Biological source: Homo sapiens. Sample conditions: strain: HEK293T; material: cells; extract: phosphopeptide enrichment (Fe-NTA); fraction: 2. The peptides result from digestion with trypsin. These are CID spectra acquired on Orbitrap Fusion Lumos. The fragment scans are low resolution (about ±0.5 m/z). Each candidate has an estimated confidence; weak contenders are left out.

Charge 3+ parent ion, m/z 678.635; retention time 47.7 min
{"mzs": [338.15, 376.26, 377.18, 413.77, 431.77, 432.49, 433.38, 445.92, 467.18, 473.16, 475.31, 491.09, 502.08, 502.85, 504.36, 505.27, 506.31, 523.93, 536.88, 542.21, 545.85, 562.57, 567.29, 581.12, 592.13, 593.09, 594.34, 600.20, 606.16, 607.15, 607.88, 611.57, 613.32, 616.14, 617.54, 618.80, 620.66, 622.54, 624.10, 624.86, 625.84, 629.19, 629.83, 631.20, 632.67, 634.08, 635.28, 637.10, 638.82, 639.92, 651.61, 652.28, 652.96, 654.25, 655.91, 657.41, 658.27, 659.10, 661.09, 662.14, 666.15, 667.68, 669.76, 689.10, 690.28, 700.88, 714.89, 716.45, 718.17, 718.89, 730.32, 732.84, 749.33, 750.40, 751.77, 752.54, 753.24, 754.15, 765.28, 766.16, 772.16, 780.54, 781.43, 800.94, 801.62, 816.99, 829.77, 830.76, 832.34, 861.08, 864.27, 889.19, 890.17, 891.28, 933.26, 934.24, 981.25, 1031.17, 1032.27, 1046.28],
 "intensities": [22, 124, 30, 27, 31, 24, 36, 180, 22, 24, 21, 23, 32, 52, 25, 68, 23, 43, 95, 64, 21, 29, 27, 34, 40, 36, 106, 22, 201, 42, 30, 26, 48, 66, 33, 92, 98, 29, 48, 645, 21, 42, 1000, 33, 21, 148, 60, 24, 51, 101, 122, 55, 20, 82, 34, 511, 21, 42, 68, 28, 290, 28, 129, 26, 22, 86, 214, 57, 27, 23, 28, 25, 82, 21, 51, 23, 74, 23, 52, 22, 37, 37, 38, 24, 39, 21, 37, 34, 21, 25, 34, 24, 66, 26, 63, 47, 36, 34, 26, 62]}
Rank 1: [+229.1629]-M[+15.9949]NDFHIS[+79.9663]DDEEK[+229.1629]
Posterior probability: 0.99
PTMs: a TMT 6/10/11-plex tag on the N-terminus, oxidation on M1, phosphorylation on S7 and a TMT 6/10/11-plex tag on K12 | Theoretical neutral mass: 2032.8855 Da | Bond coverage: 9 of 11 | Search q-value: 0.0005 | From protein: Microtubule-associated protein 9 (MAP9, Q49MG5) | Protein positions: 73-84
Fragment annotation: y9²⁺ = 714.89, b3 = 606.16, b5²⁺ = 445.92, b8-H2O²⁺ or y3 = 634.08, y1 = 376.26, b9-H3PO4²⁺ = 651.61, b8-H3PO4²⁺ = 594.34, b7-H3PO4²⁺ = 536.88, b9²⁺ = 700.88, y4 = 749.33, b4 = 753.24, y2 = 505.27, b3 M+1 = 607.15, y5 = 864.27, b4 M+1 = 754.15, b2 = 491.09, y2 M+1 = 506.31, y4 M+1 = 750.40